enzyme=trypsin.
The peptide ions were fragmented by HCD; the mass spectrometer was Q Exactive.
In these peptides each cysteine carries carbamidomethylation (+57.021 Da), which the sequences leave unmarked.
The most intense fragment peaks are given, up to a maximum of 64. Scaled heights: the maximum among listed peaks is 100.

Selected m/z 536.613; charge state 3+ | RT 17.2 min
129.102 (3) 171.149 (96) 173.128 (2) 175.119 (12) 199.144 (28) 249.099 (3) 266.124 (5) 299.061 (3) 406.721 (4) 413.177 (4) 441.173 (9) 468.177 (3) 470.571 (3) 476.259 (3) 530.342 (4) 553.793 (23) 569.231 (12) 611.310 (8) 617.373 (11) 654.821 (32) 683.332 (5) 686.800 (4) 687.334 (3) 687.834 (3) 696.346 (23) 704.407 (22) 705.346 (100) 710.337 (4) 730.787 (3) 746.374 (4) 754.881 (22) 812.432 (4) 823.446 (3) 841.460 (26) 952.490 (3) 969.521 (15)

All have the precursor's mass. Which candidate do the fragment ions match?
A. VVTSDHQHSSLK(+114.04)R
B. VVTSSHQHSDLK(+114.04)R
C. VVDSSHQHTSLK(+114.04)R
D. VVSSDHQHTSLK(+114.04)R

Option: A; peptide: VVTSDHQHSSLK(+114.04)R. The matched b and y ions number 12 for A, 7 for B, 6 for C and 6 for D.

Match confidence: very high, 99%
Peak assignments: 175.119 y1 +R; 530.342 y3 +LK(+114.04); 617.373 y4 +S; 704.407 y5 +S; 841.460 y6 +H; 969.521 y7 +Q; 553.793 y8(2+) +H; 611.310 y9(2+) +D; 654.821 y10(2+) +S; 705.346 y11(2+) +T; 754.881 y12(2+) +V; 199.144 b2 +VV; 823.446 y6-H2O; 952.490 y7-NH3; 476.259 y7-H2O(2+); 696.346 y11-H2O(2+); 746.374 y12-NH3(2+); 171.149 a2; 266.124 int HQ; 441.173 int TSDH